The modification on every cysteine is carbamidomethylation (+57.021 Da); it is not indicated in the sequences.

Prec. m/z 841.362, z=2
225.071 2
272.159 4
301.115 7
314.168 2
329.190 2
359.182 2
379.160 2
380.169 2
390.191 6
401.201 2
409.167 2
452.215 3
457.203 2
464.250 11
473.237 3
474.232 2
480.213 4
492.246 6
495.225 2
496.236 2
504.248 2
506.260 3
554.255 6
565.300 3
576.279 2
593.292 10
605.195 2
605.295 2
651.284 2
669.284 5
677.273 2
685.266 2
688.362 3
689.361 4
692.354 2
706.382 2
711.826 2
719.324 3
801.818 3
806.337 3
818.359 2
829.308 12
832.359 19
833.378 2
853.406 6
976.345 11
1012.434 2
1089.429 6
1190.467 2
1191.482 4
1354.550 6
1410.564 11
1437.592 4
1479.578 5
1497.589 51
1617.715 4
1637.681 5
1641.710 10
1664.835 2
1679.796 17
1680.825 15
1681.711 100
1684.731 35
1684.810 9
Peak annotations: y4 (554.26), y5 (669.28), y6 (829.31), y7 (976.35), y8 (1089.43), y9 (1190.47), y10++ (677.27), y11 (1410.56), y12 (1497.59), b3 (272.16), b5 (492.25), b6 (593.29), b7 (706.38), b8 (853.41), y12-H2O (1479.58), b5-H2O (474.23), b7-H2O (688.36), a5 (464.25), parent-H2O++ (832.36), parent (1681.71), int(SGYT) (409.17)
Matches:
- AISGYTLM[+15.9949]CDYSER (secure)
PTMs: oxidation on M8
Elemental formula: C70H108N18O26S2
Monoisotopic mass: 1680.7124 Da
Cleavages seen: 9 of 13
Species: Akkermansia muciniphila
Observed mass: 1680.709 Da
Order taken from the database: A1-I2, Y11-R14

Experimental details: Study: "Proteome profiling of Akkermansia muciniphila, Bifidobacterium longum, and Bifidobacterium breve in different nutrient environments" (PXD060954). The sample was prepared from Akkermansia muciniphila ATCC BAA-835. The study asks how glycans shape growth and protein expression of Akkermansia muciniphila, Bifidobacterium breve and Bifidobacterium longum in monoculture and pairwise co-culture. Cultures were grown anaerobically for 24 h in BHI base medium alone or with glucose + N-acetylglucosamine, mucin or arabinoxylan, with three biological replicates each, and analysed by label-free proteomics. The sample: strain: ATCC BAA-835; treatment: monoculture; medium: BHI base medium; material: cell pellet; time: 24 h. Proteins were cut into peptides with trypsin. Spectra were acquired on timsTOF Pro.